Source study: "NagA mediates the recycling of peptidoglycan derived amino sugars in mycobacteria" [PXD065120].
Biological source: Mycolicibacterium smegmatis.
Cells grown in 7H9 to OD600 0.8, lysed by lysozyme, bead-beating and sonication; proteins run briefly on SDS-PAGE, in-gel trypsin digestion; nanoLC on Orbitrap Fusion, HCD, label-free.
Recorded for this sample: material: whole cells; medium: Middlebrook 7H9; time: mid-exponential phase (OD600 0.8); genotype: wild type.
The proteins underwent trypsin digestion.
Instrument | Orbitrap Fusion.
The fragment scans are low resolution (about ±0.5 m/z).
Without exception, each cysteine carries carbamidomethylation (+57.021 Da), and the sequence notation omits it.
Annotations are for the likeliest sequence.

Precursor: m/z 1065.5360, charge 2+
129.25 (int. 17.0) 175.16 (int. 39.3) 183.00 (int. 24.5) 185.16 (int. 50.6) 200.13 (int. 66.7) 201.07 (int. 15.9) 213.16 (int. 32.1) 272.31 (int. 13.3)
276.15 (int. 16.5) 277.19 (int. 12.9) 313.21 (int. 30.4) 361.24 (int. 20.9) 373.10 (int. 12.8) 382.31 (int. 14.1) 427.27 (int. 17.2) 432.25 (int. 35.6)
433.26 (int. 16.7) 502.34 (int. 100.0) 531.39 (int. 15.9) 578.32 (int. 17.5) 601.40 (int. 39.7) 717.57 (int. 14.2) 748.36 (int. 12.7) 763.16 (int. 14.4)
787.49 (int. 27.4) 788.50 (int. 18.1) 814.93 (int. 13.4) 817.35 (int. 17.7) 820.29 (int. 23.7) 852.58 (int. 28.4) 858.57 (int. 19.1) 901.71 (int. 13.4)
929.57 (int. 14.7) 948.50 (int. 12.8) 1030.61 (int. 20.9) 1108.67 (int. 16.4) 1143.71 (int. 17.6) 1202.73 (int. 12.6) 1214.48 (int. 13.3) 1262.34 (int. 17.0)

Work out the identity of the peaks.
m/z 175.16: y1
m/z 276.15: y2
m/z 502.34: y4
m/z 601.40: y5
m/z 787.49: y6
m/z 858.57: y7
m/z 929.57: y8
m/z 1030.61: y9
m/z 1143.71: y10
m/z 852.58: y16 2+
m/z 200.13: b2
m/z 313.21: b3
m/z 427.27: b4
m/z 183.00: b2-NH3
m/z 578.32: b6-NH3
m/z 788.50: y6 isotope

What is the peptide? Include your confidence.
AQLNPATGSM[Oxidation]LTAAWVPETR (99%)